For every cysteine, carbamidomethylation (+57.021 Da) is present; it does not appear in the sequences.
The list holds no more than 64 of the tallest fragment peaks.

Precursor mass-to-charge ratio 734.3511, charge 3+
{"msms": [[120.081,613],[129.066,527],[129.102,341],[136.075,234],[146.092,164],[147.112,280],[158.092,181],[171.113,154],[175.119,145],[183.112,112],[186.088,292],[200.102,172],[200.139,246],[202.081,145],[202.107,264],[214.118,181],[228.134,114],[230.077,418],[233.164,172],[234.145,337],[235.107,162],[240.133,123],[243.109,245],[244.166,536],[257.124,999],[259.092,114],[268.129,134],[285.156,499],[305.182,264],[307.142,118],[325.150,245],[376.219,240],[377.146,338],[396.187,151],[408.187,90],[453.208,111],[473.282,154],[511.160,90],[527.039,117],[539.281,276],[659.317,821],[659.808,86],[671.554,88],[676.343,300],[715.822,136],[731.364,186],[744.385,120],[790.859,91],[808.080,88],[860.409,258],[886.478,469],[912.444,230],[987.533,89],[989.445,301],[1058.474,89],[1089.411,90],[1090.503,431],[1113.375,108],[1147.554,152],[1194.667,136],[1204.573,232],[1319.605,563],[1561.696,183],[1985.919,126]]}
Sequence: GAQVNAVNQN[+0.9840]GCTPLHYAASK, very likely, 85%; GAQVNAVN[+0.9840]QNGCTPLHYAASK, long shot, 5%
The site of the modification is ambiguous.
Calculated mass: 2200.0331 Da
Precursor error: -0.7 ppm
Bonds covered: 14 of 20
Protein: 26S proteasome non-ATPase regulatory subunit 10 (PSMD10, O75832)
Taxon: Homo sapiens
Interpreted peaks, assuming the first: b3 at 257.124 | y6-NH3 at 659.317 | y12 at 1319.605 | b2 at 129.066 | int VNA at 285.156 | y8 at 886.478 | y1-H2O at 129.102 | y2 at 234.145 | y6 at 676.343 | int NA at 186.088 | y1 at 147.112 | y5 at 539.281 | y3 at 305.182 | int QV-CO at 200.139 | int NQ at 243.109 | y4 at 376.219 | imm(Y) at 136.075 | y11 at 1204.573 | y14 at 1561.696 | int VN at 214.118 | int NA-CO at 158.092 | int AQ at 200.102 | int YA at 235.107 | int AV at 171.113 | y10 at 1147.554 | y13-NH3^2 at 715.822 | int QV at 228.134 | b5-NH3 at 453.208 | y9 at 987.533

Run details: Organism of origin: Homo sapiens. Sample conditions: clinical group: histologically normal; time: adult; material: frontal cortex; extract: SDS-PAGE gel protein fractionation; method: gel fractionation, LTQ Orbitrap Elite; fraction: 21. The protease used was trypsin. Fragmentation used: HCD.